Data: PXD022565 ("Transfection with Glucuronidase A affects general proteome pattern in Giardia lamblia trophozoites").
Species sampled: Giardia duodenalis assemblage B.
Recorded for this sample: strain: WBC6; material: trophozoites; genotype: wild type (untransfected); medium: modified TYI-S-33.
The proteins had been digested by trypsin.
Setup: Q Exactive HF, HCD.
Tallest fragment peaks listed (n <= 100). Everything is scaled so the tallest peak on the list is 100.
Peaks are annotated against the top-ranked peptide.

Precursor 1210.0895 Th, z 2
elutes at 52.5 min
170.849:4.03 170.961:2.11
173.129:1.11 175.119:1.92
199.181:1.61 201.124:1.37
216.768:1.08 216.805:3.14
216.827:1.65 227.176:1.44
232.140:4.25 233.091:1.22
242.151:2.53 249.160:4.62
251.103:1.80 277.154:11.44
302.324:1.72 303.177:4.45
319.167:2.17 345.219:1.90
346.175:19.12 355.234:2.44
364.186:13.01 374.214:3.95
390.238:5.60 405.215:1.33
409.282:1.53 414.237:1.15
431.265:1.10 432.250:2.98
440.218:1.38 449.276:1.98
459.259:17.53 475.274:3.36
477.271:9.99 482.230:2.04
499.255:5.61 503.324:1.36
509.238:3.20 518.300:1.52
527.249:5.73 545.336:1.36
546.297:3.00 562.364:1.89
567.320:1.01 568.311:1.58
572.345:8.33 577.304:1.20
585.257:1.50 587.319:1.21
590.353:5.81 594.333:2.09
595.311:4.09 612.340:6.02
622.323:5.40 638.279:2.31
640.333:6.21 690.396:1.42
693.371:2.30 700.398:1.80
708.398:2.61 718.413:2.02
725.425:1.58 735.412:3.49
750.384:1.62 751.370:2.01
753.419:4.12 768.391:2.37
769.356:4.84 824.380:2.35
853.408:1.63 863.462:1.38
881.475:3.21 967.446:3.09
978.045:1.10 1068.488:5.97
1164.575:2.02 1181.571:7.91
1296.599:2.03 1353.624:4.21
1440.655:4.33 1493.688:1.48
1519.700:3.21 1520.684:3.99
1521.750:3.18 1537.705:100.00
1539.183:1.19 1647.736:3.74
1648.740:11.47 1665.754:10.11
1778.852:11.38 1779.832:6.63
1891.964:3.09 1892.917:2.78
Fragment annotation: 1537.705 is y15 | 346.175 is b3-H2O | 364.186 is b3 | 1648.740 is y16-NH3 | 277.154 is internal LY | 1778.852 is y17 | 1665.754 is y16 | 477.271 is internal SLYL | 1181.571 is y11 | 640.333 is b5 | 612.340 is a5 | 1068.488 is y10 | 527.249 is b4 | 499.255 is a4 | 390.238 is internal LYL | 622.323 is b5-H2O | 769.356 is y15^2+ | 249.160 is internal LY-CO | 303.177 is y3 | 1440.655 is y14 | 232.140 is y2 | 1353.624 is y13 | 753.419 is b6 | 1520.684 is y15-NH3 | 374.214 is y4 | 735.412 is b6-H2O | 881.475 is b7 | 1519.700 is y15-H2O | 509.238 is b4-H2O | 967.446 is y9 | 546.297 is y6 | 242.151 is internal LQ | 355.234 is internal LLQ | 824.380 is y16-H2O^2+ | 693.371 is y7 | 1296.599 is y12 | 175.119 is y1 | 251.103 is b2 | 199.181 is internal LL-CO | 725.425 is a6 | 518.300 is internal YLLQ | 227.176 is internal LL | 863.462 is b7-H2O | 201.124 is internal SL | 503.324 is internal LYLL | 233.091 is b2-H2O | 173.129 is internal SL-CO
Ranking:
1. YSLYLLQPSGDITNC(+57.02)FATAAGR at M+1, probability 90%
Observed mass: 2418.164 Da (M+1 peak)